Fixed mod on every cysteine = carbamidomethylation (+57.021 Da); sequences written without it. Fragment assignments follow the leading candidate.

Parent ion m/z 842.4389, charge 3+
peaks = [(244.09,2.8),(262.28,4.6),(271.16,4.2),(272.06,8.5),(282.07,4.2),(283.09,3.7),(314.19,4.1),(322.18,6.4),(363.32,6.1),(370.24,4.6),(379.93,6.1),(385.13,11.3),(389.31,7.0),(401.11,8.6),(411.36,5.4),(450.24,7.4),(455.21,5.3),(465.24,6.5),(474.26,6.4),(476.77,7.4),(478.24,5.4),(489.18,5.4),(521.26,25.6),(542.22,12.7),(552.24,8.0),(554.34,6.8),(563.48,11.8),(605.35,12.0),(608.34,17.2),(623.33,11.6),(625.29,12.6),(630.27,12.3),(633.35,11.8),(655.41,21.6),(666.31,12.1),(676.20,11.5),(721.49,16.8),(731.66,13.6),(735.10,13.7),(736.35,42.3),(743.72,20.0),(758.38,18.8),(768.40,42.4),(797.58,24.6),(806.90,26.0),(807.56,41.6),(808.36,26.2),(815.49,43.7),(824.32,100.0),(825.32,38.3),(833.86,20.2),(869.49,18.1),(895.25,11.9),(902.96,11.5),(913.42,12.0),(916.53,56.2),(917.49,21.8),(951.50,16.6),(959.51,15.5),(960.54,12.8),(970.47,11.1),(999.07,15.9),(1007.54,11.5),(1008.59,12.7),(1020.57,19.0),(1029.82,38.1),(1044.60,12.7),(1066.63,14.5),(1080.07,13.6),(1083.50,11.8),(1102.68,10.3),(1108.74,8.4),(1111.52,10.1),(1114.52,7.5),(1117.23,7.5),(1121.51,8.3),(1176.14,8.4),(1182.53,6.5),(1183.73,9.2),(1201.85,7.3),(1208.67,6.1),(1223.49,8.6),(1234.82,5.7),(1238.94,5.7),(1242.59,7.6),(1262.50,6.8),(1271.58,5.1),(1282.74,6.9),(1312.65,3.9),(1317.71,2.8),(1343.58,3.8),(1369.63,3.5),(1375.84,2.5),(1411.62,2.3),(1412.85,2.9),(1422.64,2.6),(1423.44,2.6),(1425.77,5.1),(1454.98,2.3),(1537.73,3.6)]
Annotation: y2 +FR (322.18); y3 +Q (450.24); y4 +A (521.26); y5 +S (608.34); y6 +L (721.49); y10 (1121.51); y11 +S (1208.67); y15^2 (797.58); b4 (465.24); b5 +S (552.24); b6 +A (623.33); b7 +I (736.35); b13 (1317.71); b15^2 +SG (731.66); b18^2 +TLE (902.96); b19^2 +L (959.51); b22^2 +SAQ (1102.68); b23^2 +F (1176.14); b21-H2O^2 (1029.82)
Leading candidate: [+27.9949]-GEHISAIVPGQSISGTLELSAQFR
Match confidence: probable, 85%
Lower-ranked matches: none
PTMs: formylation on the N-terminus
Formula: C110H177N31O37
Calculated mass: 2524.2922 Da
Error: +1.1 ppm
Explained intensity: 21%
Bond coverage: 14 of 23
Protein match: SWI/SNF global transcription activator complex subunit SWP82 (SWP82, P43554)
Species: Saccharomyces cerevisiae

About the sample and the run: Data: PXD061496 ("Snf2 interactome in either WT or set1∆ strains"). The sample was taken from Saccharomyces cerevisiae. Protease: trypsin. Note that the instrument was Orbitrap Fusion. The fragment scans are low resolution (about ±0.5 m/z).